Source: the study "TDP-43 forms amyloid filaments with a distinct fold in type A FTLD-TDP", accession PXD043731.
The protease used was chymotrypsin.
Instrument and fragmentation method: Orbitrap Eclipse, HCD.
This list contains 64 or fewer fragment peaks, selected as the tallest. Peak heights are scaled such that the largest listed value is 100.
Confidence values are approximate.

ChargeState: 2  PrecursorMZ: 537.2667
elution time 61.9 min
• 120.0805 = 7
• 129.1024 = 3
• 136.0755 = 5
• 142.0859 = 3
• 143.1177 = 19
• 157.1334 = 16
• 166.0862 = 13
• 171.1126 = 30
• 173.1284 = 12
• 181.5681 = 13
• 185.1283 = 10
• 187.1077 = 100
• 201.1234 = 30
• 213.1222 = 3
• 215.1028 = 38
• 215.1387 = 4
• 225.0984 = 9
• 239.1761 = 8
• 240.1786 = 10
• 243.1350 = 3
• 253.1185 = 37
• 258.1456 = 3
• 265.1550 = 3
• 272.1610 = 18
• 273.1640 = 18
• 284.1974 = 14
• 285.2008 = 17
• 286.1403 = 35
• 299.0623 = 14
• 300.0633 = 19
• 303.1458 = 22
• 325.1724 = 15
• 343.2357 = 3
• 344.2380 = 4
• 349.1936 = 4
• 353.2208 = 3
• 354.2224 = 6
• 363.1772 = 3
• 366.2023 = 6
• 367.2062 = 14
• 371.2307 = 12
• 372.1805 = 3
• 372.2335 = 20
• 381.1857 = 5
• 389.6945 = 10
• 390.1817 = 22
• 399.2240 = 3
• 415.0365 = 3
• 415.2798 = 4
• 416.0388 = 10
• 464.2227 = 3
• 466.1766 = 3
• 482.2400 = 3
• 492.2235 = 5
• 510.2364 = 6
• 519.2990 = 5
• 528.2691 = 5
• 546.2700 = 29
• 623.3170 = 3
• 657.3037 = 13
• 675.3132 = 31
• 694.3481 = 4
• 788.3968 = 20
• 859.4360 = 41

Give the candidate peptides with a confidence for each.
1. DVALEGVSHF, probability 0.99

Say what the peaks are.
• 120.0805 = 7 [F immonium]
• 129.1024 = 3 [unknown]
• 136.0755 = 5 [unknown]
• 142.0859 = 3 [unknown]
• 143.1177 = 19 [internal VA-CO]
• 157.1334 = 16 [internal AL-CO]
• 166.0862 = 13 [y1]
• 171.1126 = 30 [internal VA]
• 173.1284 = 12 [unknown]
• 181.5681 = 13 [unknown]
• 185.1283 = 10 [internal AL]
• 187.1077 = 100 [a2]
• 201.1234 = 30 [unknown]
• 213.1222 = 3 [unknown]
• 215.1028 = 38 [b2]
• 215.1387 = 4 [internal LE-CO]
• 225.0984 = 9 [internal SH]
• 239.1761 = 8 [unknown]
• 240.1786 = 10 [unknown]
• 243.1350 = 3 [internal LE]
• 253.1185 = 37 [unknown]
• 258.1456 = 3 [a3]
• 265.1550 = 3 [unknown]
• 272.1610 = 18 [unknown]
• 273.1640 = 18 [unknown]
• 284.1974 = 14 [internal VAL]
• 285.2008 = 17 [unknown]
• 286.1403 = 35 [b3]
• 299.0623 = 14 [unknown]
• 300.0633 = 19 [unknown]
• 303.1458 = 22 [y2]
• 325.1724 = 15 [unknown]
• 343.2357 = 3 [unknown]
• 344.2380 = 4 [unknown]
• 349.1936 = 4 [unknown]
• 353.2208 = 3 [unknown]
• 354.2224 = 6 [unknown]
• 363.1772 = 3 [unknown]
• 366.2023 = 6 [unknown]
• 367.2062 = 14 [unknown]
• 371.2307 = 12 [a4]
• 372.1805 = 3 [unknown]
• 372.2335 = 20 [unknown]
• 381.1857 = 5 [unknown]
• 389.6945 = 10 [unknown]
• 390.1817 = 22 [y3]
• 399.2240 = 3 [b4]
• 415.0365 = 3 [unknown]
• 415.2798 = 4 [unknown]
• 416.0388 = 10 [unknown]
• 464.2227 = 3 [unknown]
• 466.1766 = 3 [unknown]
• 482.2400 = 3 [unknown]
• 492.2235 = 5 [unknown]
• 510.2364 = 6 [unknown]
• 519.2990 = 5 [unknown]
• 528.2691 = 5 [b5]
• 546.2700 = 29 [y5]
• 623.3170 = 3 [unknown]
• 657.3037 = 13 [y6-H2O]
• 675.3132 = 31 [y6]
• 694.3481 = 4 [unknown]
• 788.3968 = 20 [y7]
• 859.4360 = 41 [y8]

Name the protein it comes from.
Ferritin light chain (FTL, P02792), residues 42 to 51.